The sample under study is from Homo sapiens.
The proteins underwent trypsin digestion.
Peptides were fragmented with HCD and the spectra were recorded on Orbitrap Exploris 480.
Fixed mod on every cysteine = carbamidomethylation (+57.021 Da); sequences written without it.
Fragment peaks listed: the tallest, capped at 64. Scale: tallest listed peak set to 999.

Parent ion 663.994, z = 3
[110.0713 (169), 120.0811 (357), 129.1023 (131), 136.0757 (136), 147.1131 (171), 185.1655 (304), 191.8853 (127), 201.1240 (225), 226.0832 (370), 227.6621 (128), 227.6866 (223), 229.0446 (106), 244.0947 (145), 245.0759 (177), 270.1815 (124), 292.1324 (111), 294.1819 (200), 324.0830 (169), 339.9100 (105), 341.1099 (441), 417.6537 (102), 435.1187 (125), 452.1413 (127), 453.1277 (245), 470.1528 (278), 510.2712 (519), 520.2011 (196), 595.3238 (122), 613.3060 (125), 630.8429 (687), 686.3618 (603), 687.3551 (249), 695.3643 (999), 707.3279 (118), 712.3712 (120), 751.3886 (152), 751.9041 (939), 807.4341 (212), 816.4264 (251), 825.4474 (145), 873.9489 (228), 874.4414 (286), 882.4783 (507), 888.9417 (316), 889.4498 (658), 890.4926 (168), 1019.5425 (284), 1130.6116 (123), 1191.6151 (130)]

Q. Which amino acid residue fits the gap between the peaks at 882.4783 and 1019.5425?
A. The gap amounts to 137.0642; the matching residue is histidine (H) at residue mass 137.0589.

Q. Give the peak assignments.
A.
ion	m/z
y1	147.1131
y2	294.1819
y5	613.3060
y6	712.3712
y7	825.4474
y8	882.4783
y9	1019.5425
y9++	510.2712
y11++	595.3238
y12++	630.8429
y13++	695.3643
y14++	751.9041
y15++	816.4264
y16++	873.9489
b2	244.0947
y1-H2O	129.1023
y13-H2O++	686.3618
b2-H2O	226.0832
b3-H2O	341.1099
b4-H2O	470.1528
int(DE)	245.0759
int(GLV)	270.1815
imm(H)	110.0713
imm(F)	120.0811

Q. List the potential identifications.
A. ENDEIEAGIHGLVSMTFK
Match confidence: firm

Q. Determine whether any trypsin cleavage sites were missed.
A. No missed cleavages.